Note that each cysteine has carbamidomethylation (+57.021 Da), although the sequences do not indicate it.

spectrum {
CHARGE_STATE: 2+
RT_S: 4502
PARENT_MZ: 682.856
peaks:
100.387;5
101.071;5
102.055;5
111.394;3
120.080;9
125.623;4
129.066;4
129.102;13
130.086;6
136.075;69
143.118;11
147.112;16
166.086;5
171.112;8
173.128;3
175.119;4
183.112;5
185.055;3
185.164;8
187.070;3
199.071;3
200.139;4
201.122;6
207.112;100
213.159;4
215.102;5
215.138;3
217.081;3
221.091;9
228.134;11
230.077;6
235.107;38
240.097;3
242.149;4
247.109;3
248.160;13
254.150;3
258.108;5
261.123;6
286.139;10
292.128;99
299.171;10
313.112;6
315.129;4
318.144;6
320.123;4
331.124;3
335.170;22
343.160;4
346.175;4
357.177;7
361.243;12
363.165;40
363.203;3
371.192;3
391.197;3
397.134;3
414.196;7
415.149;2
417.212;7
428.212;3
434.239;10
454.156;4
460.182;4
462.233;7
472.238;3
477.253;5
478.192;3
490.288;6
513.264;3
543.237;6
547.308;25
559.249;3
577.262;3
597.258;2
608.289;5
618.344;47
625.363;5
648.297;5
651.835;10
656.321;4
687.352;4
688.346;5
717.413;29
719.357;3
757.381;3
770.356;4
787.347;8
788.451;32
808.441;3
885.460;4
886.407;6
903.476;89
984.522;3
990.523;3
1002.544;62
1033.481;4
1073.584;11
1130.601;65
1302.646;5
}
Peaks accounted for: 147.112 (y1); 248.160 (y2); 361.243 (y3); 490.288 (y4); 547.308 (y5); 618.344 (y6); 717.413 (y7); 788.451 (y8); 903.476 (y9); 1002.544 (y10); 1073.584 (y11); 1130.601 (y12); 235.107 (b2); 292.128 (b3); 363.165 (b4); 462.233 (b5); 577.262 (b6); 648.297 (b7); 129.102 (y1-18); 130.086 (y1-17); 885.460 (y9-18); 559.249 (b6-18); 207.112 (a2); 335.170 (a4); 434.239 (a5); 101.071 (int(GA-28)); 129.066 (int(GA)); 143.118 (int(AV-28)); 171.112 (int(AV)); 187.070 (int(DA)); 215.102 (int(VD)); 215.138 (int(LT)); 221.091 (int(YG)); 228.134 (int(GAV)); 240.097 (int(AGE-18)); 242.149 (int(AVA)); 258.108 (int(AGE)); 286.139 (int(AVD)); 299.171 (int(AVAG)); 343.160 (int(GAVD)); 357.177 (int(AVDA)); 371.192 (int(AGEL)); 391.197 (int(YGAV)); 102.055 (immonium E); 136.075 (immonium Y)
Peptide: AYGAVDAVAGELTK
Confidence in the match: 99%
Calculated monoisotopic mass: 1363.6983 Da | Bonds covered: 12 of 13 | Precursor neutral mass: 1363.697 Da | Stretches of unproven order: A1-Y2

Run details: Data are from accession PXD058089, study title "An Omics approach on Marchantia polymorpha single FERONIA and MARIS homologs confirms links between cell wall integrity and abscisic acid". Derived from Marchantia polymorpha. The sample: run type: fraction series; material: thallus with rhizoids; pooled conditions: Tak-1, Tak-2, Mpfer-1, Mpmri-1; extract: strong cation exchange fractionation; fraction: SCX fraction 5. Proteolysis was carried out with trypsin. Setup: Q Exactive Plus, HCD.